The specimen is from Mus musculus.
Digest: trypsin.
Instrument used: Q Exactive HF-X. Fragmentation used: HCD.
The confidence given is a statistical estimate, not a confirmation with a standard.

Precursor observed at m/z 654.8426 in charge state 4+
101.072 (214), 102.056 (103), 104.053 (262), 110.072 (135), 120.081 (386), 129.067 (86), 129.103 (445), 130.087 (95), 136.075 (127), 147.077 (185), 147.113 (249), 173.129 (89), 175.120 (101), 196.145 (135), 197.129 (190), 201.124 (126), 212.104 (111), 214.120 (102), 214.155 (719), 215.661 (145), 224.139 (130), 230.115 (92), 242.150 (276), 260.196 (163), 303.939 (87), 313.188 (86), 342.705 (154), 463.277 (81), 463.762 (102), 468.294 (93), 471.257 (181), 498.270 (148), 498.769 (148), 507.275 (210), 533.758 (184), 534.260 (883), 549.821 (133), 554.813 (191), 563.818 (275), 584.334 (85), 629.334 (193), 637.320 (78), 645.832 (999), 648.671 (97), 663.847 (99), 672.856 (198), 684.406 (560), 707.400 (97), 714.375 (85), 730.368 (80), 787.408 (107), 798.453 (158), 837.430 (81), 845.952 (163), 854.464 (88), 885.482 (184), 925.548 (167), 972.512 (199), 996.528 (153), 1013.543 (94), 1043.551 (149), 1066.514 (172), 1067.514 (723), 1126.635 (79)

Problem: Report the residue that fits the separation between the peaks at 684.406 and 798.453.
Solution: The match is asparagine (N): gap 114.047, residue mass 114.043.

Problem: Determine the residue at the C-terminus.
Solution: Lysine, symbol K.

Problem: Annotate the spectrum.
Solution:
147.113  y1 +K
260.196  y2 +L
684.406  y6
342.705  y6²⁺
798.453  y7 +N
885.482  y8 +S
972.512  y9 +S
1043.551  y10 +A
463.762  b8²⁺
1013.543  b9 +S
507.275  b9²⁺
1126.635  b10 +I
563.818  b10²⁺
629.334  b11²⁺ +M
672.856  b12²⁺ +S
787.408  b14²⁺ +TQ
129.103  y1-H2O
130.087  y1-NH3
498.270  b9-H2O²⁺
554.813  b10-H2O²⁺
663.847  b12-H2O²⁺
714.375  b13-H2O²⁺
101.072  imm Q
102.056  imm E
104.053  imm M
110.072  imm H
120.081  imm F
498.769  b9-H2O²⁺ iso1

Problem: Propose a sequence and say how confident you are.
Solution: KLAHSLFESIMSTQASSNPNNVLK
Assignment confidence: 99%
Close rivals: -